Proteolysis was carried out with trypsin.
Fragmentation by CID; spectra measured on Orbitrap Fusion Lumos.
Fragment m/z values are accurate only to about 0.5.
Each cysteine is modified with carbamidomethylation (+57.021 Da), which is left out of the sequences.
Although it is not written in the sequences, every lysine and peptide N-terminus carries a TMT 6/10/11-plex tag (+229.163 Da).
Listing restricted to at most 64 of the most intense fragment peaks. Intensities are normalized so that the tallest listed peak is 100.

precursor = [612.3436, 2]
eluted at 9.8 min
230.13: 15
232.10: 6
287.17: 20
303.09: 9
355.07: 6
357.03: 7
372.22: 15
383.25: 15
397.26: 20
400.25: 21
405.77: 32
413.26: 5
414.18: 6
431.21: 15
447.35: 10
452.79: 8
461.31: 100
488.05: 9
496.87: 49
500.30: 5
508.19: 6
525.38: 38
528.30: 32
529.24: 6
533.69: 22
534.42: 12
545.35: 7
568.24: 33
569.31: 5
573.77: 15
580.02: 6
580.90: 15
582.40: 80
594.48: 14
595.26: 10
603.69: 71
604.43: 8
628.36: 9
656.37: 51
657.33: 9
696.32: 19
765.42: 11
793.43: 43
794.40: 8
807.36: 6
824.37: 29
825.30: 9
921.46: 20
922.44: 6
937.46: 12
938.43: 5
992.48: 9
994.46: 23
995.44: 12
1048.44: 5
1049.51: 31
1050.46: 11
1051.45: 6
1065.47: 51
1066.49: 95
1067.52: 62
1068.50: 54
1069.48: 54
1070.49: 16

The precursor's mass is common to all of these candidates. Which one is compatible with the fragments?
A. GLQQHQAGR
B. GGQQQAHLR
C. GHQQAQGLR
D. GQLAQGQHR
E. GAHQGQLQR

A fits best. b and y ion matches: 19 for A, 4 for B, 5 for C, 7 for D and 7 for E.

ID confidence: high
Peak identities: y2 at 232.10, b1 at 287.17, y3 at 303.09, a2 at 372.22, b2-NH3 at 383.25, b5++ at 397.26, b2 at 400.25, y4-NH3 at 414.18, y4 at 431.21, b6++ at 461.31, b7++ at 496.87, a3 at 500.30, b8++ at 525.38, b3 at 528.30, b3 isotope at 529.24, y5 at 568.24, y5 isotope at 569.31, precursor-H2O++ at 603.69, a4 at 628.36, b4 at 656.37, b4 isotope at 657.33, y6 at 696.32, a5 at 765.42, b5 at 793.43, b5 isotope at 794.40, y7-NH3 at 807.36, y7 at 824.37, y7 isotope at 825.30, b6 at 921.46, b6 isotope at 922.44, y8 at 937.46, y8 isotope at 938.43, b7 at 992.48, b8 at 1049.51, b8 isotope at 1050.46